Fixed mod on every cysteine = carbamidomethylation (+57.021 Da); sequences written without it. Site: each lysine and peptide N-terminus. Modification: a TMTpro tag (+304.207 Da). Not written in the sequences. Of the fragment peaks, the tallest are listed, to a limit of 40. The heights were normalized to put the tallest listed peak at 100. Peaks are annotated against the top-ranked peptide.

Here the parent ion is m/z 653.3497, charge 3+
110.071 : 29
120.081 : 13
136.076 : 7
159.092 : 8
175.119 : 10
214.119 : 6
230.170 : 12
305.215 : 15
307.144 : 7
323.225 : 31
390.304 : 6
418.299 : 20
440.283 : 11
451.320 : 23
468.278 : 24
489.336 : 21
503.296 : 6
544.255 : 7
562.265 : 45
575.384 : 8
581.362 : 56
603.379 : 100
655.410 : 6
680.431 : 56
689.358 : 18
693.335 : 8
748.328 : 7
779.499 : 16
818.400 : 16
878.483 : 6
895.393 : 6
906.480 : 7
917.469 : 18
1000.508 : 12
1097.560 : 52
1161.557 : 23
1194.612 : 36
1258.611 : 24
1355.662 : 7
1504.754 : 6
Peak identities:
y1 +R 175.119
y5 503.296
y7 +GE 689.358
y8 +E 818.400
y9 +V 917.469
y11 +PM[Oxidation] 1161.557
y12 +P 1258.611
y13 +P 1355.662
b1 +L 418.299
b2 +A 489.336
b3 +N 603.379
y10-64 1000.508
y11-64 1097.560
y12-64 1194.612
a1 390.304
a3 575.384
intact tag 305.215
Best candidate: LANPPPM[Oxidation]VEGEGLASR
Estimated confidence: very strong, 99%
Runners-up: none
Modified residues: oxidation on M7
Chemical formula: C78[13C]7H141N21[15N]2O27S
Precursor mass error: +0.5 ppm
Intensity explained: 50%
Cleavages seen: 10 of 15
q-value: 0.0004
Source protein: Ankyrin-3 (Ank3, O70511)
Residues: 1038-1053
Precursor neutral mass: 1957.027 Da
Order not shown by the fragments: P6-M7, G10-E11, G12-S15

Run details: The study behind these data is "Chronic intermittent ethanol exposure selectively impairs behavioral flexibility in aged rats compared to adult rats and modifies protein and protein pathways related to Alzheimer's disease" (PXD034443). This sample is of Rattus norvegicus origin. The sample: material: hippocampus; time: young adult (8 weeks old at start); tmt mix: ethanol gavage and water gavage rats; fraction: 20. The peptides result from digestion with trypsin. Analysis was carried out on Q Exactive HF.